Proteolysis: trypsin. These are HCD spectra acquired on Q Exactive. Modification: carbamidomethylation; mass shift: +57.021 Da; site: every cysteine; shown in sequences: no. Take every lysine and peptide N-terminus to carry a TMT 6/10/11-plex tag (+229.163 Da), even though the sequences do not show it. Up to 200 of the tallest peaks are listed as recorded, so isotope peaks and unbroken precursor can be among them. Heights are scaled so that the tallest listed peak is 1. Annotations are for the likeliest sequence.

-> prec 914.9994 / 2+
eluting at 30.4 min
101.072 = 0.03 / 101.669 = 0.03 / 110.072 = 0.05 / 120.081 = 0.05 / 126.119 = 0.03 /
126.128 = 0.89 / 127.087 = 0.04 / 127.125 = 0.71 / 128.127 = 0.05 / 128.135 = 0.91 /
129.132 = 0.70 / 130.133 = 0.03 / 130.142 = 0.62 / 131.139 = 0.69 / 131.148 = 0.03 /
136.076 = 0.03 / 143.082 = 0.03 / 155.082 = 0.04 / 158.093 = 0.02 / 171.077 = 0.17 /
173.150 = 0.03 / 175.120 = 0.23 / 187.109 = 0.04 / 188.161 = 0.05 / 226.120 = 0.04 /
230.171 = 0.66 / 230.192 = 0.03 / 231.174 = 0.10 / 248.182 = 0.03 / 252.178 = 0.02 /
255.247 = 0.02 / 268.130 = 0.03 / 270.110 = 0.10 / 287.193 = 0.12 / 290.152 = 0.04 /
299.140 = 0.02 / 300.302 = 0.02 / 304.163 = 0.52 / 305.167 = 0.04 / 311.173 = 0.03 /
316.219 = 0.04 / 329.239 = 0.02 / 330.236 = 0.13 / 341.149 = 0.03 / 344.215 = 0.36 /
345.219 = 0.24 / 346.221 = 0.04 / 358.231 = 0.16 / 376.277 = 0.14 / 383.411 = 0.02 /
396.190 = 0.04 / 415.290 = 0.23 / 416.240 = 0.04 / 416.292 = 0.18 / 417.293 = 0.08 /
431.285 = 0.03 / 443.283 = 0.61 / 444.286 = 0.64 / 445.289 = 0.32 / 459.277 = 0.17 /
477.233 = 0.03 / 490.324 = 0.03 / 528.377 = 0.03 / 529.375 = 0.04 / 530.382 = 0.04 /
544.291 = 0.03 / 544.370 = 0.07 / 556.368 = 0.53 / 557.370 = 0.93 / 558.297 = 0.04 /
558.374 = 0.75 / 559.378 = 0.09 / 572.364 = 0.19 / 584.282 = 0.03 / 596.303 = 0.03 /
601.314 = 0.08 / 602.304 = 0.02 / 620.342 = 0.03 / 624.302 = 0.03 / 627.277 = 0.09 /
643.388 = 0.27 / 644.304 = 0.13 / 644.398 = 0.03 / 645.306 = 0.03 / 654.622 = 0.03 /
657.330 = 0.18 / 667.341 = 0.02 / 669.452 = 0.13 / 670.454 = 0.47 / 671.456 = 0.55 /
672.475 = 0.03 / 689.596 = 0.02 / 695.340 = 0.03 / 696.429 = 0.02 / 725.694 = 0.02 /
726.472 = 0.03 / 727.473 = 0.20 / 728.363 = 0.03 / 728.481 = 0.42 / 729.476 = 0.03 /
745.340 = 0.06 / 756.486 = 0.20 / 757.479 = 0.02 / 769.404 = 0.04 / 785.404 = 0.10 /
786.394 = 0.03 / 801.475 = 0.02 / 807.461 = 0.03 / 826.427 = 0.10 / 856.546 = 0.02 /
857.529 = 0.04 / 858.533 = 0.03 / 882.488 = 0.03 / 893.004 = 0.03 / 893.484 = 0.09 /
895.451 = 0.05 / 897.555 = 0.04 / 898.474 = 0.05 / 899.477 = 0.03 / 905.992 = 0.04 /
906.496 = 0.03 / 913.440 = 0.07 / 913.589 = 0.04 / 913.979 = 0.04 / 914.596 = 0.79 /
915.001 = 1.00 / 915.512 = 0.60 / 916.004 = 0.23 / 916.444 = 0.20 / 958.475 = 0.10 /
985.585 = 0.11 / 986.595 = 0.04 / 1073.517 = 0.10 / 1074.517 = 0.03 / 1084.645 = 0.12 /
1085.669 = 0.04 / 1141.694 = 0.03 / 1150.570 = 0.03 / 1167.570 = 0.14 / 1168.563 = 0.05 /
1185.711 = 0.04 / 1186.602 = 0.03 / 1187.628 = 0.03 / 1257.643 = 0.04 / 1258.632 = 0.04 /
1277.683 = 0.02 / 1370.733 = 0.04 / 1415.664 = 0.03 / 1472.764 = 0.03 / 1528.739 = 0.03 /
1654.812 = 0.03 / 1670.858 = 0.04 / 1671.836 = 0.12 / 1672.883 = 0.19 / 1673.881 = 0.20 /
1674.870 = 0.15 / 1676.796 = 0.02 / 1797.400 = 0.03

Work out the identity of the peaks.
101.072 → imm. Q
126.119 → reporter
126.128 → reporter
127.125 → reporter
128.127 → reporter
128.135 → reporter
129.132 → reporter
130.133 → reporter
130.142 → reporter
131.139 → reporter
131.148 → reporter
158.093 → y(1)-NH3
175.120 → y(1)
230.171 → whole tag
231.174 → whole tag+i
287.193 → b(1)
304.163 → y(2)
305.167 → y(2)+i
330.236 → a(2)
341.149 → internal PQD
358.231 → b(2)
431.285 → a(3)
459.277 → b(3)
544.370 → a(4)
572.364 → b(4)
627.277 → y(5)-NH3
643.388 → b(5)
644.304 → y(5)
645.306 → y(5)+i
745.340 → y(6)
756.486 → b(6)
857.529 → b(7)
858.533 → b(7)+i
905.992 → precursor-H2O^2
906.496 → precursor-H2O^2+i
915.001 → precursor^2
985.585 → b(8)
986.595 → b(8)+i
1073.517 → y(9)
1074.517 → y(9)+i
1084.645 → b(9)
1185.711 → b(10)
1186.602 → y(10)
1257.643 → y(11)
1370.733 → y(12)

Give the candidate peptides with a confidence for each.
{"GATLALTQVTPQDER": 0.90}

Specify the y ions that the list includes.
y1, y2, y5, y6, y9, y10, y11 and y12.

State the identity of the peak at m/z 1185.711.
m/z 1185.711 corresponds to b(10), i.e. the first 10 residues (GATLALTQVT), charge 1+.